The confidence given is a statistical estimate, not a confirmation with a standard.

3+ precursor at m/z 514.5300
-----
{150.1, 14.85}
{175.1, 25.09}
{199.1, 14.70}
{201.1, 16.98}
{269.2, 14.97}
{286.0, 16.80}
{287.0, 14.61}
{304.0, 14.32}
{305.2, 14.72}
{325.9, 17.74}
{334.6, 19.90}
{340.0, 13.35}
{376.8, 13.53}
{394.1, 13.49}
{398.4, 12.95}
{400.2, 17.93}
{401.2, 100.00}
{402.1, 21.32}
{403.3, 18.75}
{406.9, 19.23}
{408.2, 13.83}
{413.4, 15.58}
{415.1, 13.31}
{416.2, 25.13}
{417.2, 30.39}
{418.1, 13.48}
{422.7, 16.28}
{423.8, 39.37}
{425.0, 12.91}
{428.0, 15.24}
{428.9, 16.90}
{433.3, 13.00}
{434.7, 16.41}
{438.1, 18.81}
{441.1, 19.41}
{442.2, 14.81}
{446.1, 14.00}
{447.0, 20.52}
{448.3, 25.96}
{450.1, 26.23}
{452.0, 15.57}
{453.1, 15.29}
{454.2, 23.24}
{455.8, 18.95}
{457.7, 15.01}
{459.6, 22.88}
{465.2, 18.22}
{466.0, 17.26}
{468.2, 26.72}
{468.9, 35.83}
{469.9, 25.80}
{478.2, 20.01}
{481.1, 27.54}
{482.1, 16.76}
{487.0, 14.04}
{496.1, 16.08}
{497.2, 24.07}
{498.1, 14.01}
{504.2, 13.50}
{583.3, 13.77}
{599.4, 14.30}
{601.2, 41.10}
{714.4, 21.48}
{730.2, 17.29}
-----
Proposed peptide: EREADEDS[Phospho]EPER, secure, 99%
Error: +0.2 ppm
Intensity explained: 22%
Bond coverage: 6 of 11
From protein: Ubiquitin carboxyl-terminal hydrolase 39 (Usp39, Q3TIX9)
Species: Mus musculus
Observed mass: 1540.568 Da
Residues whose order the peaks leave open: E1-E3, A4-D5, D7-E9
Fragment assignments:
mz,ion
175.1,y1
304.0,y2
401.2,y3
402.1,y3 13C
406.9,y6^2
415.1,b3
468.2,b4-H2O
601.2,b5
730.2,b6

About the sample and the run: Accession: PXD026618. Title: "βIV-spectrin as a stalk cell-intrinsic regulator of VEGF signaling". The sample was taken from Mus musculus. Experimental condition: material: endothelial cells; extract: phosphopeptide enrichment, TiO2. Instrument = Orbitrap Fusion Lumos. Fragment tolerance: 0.5 m/z.